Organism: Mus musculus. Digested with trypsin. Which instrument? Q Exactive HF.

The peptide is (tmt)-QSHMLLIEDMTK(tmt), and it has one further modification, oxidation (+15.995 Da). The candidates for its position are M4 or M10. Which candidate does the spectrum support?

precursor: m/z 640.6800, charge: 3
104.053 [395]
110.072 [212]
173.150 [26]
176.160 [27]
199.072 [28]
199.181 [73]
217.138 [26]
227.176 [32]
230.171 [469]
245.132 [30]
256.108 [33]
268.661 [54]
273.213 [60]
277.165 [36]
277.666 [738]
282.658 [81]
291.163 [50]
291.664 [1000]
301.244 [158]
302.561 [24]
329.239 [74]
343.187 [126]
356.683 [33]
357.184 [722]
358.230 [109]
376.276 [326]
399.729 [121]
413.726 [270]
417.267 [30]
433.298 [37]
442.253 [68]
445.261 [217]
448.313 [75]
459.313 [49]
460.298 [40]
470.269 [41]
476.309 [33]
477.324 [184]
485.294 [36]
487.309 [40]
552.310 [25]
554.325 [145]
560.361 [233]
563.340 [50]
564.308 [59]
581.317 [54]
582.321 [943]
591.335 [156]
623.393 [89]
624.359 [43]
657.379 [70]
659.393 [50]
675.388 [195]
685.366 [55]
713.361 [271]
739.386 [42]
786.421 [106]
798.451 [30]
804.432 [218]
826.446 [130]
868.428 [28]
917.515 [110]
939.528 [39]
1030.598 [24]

M10 is the site: (tmt)-QSHMLLIEDM(ox)TK(tmt). What is seen for b4 2+ at 357.184, b5 2+ at 413.726 and b5 at 826.446 fits M10 and does not fit M4.

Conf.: 0.90
Fragment annotation: 376.276 = y1 +K(tmt), 477.324 = y2 +T, 624.359 = y3 +M(ox), 739.386 = y4 +D, 868.428 = y5 +E, 358.230 = b1 +(tmt)-Q, 445.261 = b2 +S, 582.321 = b3 +H, 291.664 = b3 2+, 713.361 = b4 +M, 357.184 = b4 2+, 826.446 = b5 +L, 413.726 = b5 2+, 939.528 = b6 +L, 470.269 = b6 2+, 591.335 = b8 2+ +IE, 459.313 = y2-H2O, 460.298 = y2-NH3, 560.361 = y3-CH4SO, 675.388 = y4-CH4SO, 804.432 = y5-CH4SO, 917.515 = y6-CH4SO, 1030.598 = y7-CH4SO, 564.308 = b3-H2O, 282.658 = b3-H2O 2+, 417.267 = a2, 554.325 = a3, 685.366 = a4, 798.451 = a5, 199.181 = LL-CO internal, 217.138 = ML-CO internal, 227.176 = LL internal, 245.132 = ML internal, 104.053 = imm(M), 110.072 = imm(H), 230.171 = intact tag